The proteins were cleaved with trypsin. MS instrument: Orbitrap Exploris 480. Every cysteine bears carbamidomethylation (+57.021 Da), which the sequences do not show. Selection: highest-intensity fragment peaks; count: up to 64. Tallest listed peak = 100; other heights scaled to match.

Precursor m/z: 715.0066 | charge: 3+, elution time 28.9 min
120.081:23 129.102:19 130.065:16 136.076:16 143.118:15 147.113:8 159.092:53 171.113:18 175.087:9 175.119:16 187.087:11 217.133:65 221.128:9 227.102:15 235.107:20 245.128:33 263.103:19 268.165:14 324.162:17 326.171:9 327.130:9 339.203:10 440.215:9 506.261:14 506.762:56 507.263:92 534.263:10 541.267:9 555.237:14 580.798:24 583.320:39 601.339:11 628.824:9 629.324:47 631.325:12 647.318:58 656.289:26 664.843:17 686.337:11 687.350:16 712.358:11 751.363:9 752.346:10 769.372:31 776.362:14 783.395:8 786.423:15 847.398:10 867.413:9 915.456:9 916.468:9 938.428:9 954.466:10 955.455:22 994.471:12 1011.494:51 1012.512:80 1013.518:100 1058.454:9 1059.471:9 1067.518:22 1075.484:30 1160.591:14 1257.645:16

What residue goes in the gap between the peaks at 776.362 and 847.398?
The residue mass of alanine (A) is 71.037, which matches the gap of 71.036.

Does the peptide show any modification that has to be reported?
Yes, list oxidation on M16.

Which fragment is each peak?
159.092 is W immonium | 171.113 is a2 | 175.119 is y1 | 324.162 is y5^2 | 327.130 is internal-PDN | 440.215 is internal-PDNI | 541.267 is b5 | 555.237 is internal-PDNID | 583.320 is y5-CH4SO | 647.318 is y5 | 656.289 is b6 | 712.358 is y6-CH4SO | 751.363 is b7-H2O | 752.346 is b7-NH3 | 769.372 is b7 | 776.362 is y6 | 783.395 is y7-CH4SO | 847.398 is y7 | 938.428 is b8-NH3 | 954.466 is y9-CH4SO | 955.455 is b8 | 1058.454 is y10-NH3 | 1075.484 is y10

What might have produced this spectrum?
TPDNIDIWIGGNAEPM[Oxidation]VER - secure, 99%

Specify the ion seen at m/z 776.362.
m/z 776.362: y6, the last 6 residues (EPMVER), charge 1+.

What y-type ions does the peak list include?
y1, y5, y6, y7 and y10.

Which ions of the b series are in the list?
b5, b6, b7 and b8.

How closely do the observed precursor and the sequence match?
Against the calculated m/z of 715.0090, the error is -3.4 ppm.